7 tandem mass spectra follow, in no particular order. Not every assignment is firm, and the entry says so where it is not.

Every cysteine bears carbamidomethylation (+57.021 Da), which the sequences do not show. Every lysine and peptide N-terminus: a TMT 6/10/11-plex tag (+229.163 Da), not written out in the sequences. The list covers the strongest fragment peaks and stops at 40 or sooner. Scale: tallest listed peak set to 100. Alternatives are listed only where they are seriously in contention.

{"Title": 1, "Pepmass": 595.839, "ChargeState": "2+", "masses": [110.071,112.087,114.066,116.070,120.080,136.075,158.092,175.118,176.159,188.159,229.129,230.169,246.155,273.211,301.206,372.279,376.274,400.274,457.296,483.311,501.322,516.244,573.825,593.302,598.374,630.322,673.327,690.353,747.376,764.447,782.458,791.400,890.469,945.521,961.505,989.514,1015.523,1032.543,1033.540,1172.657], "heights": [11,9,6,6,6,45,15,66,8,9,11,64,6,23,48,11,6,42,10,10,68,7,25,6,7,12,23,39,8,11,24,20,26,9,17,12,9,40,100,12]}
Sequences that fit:
1. AVTPPSYAR (confident, 99%)
Molecular formula: C51[13C]4H88N13[15N]O15; Explained intensity: 67%; Measured neutral mass: 1189.663 Da; Residues whose order the peaks leave open: P5-S6
Peak annotations:
m/z 501.322: b3
m/z 175.118: y1
m/z 230.169: tag ion
m/z 301.206: b1
m/z 136.075: immonium Y
m/z 400.274: b2
m/z 690.353: y6
m/z 890.469: y8
m/z 782.458: b6
m/z 273.211: a1
m/z 673.327: y6-NH3
m/z 791.400: y7
m/z 158.092: y1-NH3
m/z 229.129: y2-NH3
m/z 372.279: a2
m/z 764.447: b6-H2O
m/z 483.311: b3-H2O
m/z 112.087: immonium R-NH3
m/z 945.521: b7
m/z 516.244: int(PPSYA)
m/z 598.374: b4
m/z 593.302: y5
m/z 246.155: y2

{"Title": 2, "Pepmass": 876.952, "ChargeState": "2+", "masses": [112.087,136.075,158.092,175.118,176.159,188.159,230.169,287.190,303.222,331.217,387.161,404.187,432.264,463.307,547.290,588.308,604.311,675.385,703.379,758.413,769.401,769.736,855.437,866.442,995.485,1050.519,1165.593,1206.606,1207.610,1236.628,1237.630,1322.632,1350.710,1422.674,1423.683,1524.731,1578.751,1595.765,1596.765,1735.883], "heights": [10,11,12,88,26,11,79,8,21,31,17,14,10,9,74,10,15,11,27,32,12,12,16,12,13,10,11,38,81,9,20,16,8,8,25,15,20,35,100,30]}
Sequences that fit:
1. TTDGVYEGIAIGGDR (confident, 99%)
Molecular formula: C72[13C]4H122N19[15N]O27; Explained intensity: 56%; Measured neutral mass: 1751.889 Da; Residues whose order the peaks leave open: G8-I9, G12-D14
Peak annotations:
m/z 175.118: y1
m/z 230.169: tag ion
m/z 547.290: b3
m/z 1206.606: y12
m/z 758.413: y8
m/z 331.217: b1
m/z 703.379: b5
m/z 303.222: a1
m/z 387.161: y4-NH3
m/z 604.311: b4
m/z 404.187: y4
m/z 995.485: b7
m/z 866.442: b6
m/z 158.092: y1-NH3
m/z 136.075: immonium Y
m/z 675.385: a5
m/z 1165.593: b9
m/z 1050.519: y10
m/z 112.087: immonium R-NH3
m/z 588.308: y6
m/z 432.264: b2
m/z 1236.628: b10
m/z 1422.674: y14

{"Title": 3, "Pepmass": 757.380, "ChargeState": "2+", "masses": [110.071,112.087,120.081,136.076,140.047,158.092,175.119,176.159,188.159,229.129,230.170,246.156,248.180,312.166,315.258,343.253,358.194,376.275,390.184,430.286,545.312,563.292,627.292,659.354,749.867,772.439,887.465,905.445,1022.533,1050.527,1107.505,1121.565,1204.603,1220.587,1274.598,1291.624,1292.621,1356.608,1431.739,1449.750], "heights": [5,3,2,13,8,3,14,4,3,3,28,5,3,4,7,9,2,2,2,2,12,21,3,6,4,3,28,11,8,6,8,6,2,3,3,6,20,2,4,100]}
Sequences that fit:
1. LSDNLDYAM(ox)AR (confident, 99%)
Molecular formula: C61[13C]4H105N16[15N]O22S; Explained intensity: 53%; Measured neutral mass: 1512.745 Da; Residues whose order the peaks leave open: none
Peak annotations:
m/z 230.170: tag ion
m/z 887.465: b6
m/z 563.292: y5-CH4SO
m/z 175.119: y1
m/z 136.076: immonium Y
m/z 545.312: b3
m/z 905.445: y8-CH4SO
m/z 343.253: b1
m/z 1022.533: a7
m/z 1107.505: y10-CH4SO
m/z 315.258: a1
m/z 1050.527: b7
m/z 659.354: b4
m/z 1121.565: b8
m/z 246.156: y2
m/z 627.292: y5
m/z 772.439: b5
m/z 158.092: y1-NH3
m/z 229.129: y2-NH3
m/z 112.087: immonium R-NH3
m/z 430.286: b2
m/z 1204.603: b9-CH4SO

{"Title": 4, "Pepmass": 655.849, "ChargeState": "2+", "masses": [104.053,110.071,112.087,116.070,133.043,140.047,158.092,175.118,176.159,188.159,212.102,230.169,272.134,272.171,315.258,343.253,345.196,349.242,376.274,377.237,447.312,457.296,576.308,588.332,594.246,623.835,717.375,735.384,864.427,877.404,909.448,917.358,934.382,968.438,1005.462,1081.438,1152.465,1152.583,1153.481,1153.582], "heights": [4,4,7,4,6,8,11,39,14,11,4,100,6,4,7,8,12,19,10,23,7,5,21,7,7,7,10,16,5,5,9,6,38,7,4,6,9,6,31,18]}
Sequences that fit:
1. INYDSSLNR (confident, 99%)
Molecular formula: C53[13C]4H92N15[15N]O19; Explained intensity: 47%; Measured neutral mass: 1309.683 Da; Residues whose order the peaks leave open: Y3-D4, L7-N8
Peak annotations:
m/z 230.169: tag ion
m/z 175.118: y1
m/z 576.308: y5
m/z 735.384: b4
m/z 158.092: y1-NH3
m/z 717.375: b4-H2O
m/z 909.448: b6
m/z 343.253: b1
m/z 315.258: a1
m/z 968.438: y8
m/z 112.087: immonium R-NH3
m/z 272.134: y2-NH3
m/z 457.296: b2

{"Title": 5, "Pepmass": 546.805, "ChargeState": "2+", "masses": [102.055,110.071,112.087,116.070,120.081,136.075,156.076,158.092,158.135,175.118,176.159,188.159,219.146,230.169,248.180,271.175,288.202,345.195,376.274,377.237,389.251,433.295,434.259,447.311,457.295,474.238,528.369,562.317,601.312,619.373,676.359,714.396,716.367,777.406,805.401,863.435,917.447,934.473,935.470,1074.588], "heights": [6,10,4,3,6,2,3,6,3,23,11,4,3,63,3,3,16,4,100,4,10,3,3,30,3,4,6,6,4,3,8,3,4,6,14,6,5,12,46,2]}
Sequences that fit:
1. NQELFGR (likely, 75%)
Measured neutral mass: 1091.595 Da
Peak annotations:
m/z 230.169: tag ion
m/z 175.118: y1
m/z 158.092: y1-NH3
m/z 120.081: immonium F
m/z 102.055: immonium E
m/z 601.312: b3
m/z 112.087: immonium R-NH3
m/z 714.396: b4

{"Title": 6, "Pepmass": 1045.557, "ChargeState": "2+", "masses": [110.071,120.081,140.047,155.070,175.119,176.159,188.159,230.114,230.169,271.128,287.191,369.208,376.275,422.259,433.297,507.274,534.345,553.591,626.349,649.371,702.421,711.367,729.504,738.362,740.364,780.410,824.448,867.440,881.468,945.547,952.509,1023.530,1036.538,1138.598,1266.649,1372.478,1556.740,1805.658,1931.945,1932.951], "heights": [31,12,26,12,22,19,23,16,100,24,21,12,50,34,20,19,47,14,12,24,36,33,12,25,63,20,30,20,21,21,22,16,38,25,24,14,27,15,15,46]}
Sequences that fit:
1. GYGFGLGAGTLSMDTGK (confident, 99%)
Molecular formula: C87[13C]8H150N20[15N]2O28S; Explained intensity: 57%; Measured neutral mass: 2089.099 Da; Residues whose order the peaks leave open: Y2-G3, F4-G5, G9-L11
Peak annotations:
m/z 230.169: tag ion
m/z 376.275: y1
m/z 534.345: y3
m/z 1036.538: precursor-H2O++
m/z 422.259: a2
m/z 711.367: b5
m/z 824.448: b6
m/z 1556.740: b14
m/z 1138.598: y9
m/z 1266.649: y11
m/z 649.371: y4
m/z 952.509: b8
m/z 881.468: b7
m/z 287.191: b1
m/z 780.410: y5
m/z 433.297: y2
m/z 867.440: y6
m/z 507.274: b3
m/z 230.114: int(AGT)
m/z 120.081: immonium F

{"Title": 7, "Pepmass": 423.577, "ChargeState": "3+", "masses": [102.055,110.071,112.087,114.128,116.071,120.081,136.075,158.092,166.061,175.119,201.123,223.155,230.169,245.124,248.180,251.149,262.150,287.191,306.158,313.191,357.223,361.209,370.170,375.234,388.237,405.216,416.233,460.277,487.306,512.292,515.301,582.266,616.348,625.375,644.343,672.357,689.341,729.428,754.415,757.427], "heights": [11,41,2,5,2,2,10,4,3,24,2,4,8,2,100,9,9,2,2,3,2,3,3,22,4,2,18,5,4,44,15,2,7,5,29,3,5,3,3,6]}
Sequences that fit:
1. GEVELHLSR (confident, 99%)
Molecular formula: C52[13C]4H94N15[15N]O17; Explained intensity: 66%; Measured neutral mass: 1267.709 Da; Residues whose order the peaks leave open: none
Peak annotations:
m/z 512.292: y4
m/z 110.071: immonium H
m/z 644.343: b4
m/z 175.119: y1
m/z 375.234: y3
m/z 416.233: b2
m/z 515.301: b3
m/z 102.055: immonium E
m/z 251.149: int(LH)
m/z 262.150: y2
m/z 230.169: tag ion
m/z 616.348: a4
m/z 757.427: b5
m/z 625.375: y5
m/z 487.306: a3
m/z 388.237: a2
m/z 223.155: int(LH-CO)
m/z 158.092: y1-NH3
m/z 313.191: y5++
m/z 729.428: a5
m/z 754.415: y6
m/z 112.087: immonium R-NH3
m/z 245.124: y2-NH3
m/z 357.223: y3-H2O
m/z 287.191: b1
m/z 201.123: int(LS)

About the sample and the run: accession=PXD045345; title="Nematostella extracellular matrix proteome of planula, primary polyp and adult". The biological material was derived from Nematostella vectensis. The digest was prepared with trypsin. Instrument of acquisition: Q Exactive.